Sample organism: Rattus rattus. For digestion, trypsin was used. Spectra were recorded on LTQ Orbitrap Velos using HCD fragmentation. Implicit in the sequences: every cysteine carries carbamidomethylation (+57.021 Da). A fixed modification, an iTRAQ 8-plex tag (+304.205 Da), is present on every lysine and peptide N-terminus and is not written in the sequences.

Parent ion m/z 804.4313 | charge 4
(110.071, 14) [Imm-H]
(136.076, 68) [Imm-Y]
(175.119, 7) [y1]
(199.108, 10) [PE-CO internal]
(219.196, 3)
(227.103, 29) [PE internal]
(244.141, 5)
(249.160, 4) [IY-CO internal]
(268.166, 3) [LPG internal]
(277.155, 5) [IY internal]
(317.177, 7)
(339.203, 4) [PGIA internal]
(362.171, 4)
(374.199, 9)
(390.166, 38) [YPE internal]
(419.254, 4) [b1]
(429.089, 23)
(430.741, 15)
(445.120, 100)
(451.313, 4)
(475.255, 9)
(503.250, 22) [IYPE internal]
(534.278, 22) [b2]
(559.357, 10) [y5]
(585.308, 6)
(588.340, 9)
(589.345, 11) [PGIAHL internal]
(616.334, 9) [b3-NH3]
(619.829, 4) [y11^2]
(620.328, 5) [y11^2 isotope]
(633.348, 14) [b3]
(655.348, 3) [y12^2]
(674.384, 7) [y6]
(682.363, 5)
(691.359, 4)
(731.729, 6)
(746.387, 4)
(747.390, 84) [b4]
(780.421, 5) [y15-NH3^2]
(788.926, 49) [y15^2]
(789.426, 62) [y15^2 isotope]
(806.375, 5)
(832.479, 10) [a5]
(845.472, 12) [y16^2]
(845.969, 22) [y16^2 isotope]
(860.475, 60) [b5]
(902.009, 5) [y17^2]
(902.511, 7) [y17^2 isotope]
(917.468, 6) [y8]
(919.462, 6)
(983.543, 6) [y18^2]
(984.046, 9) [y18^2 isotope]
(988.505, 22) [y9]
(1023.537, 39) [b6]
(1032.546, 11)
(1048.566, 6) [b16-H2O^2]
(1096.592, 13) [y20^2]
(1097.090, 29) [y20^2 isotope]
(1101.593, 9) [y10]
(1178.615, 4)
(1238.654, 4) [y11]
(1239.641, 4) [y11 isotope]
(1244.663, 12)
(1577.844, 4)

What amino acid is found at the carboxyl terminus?
R, arginine.

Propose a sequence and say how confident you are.
NDVNIYPEYILPGIAHLAQDDATIVR - 99%

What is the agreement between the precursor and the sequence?
The theoretical value, m/z 804.4317, yields a relative error of -0.5 ppm.

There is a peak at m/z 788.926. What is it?
m/z 788.926 is due to y15^2, that is, the last 15 residues (PGIAHLAQDDATIVR), charge 2+.

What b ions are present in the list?
b1, b2, b3, b4, b5 and b6.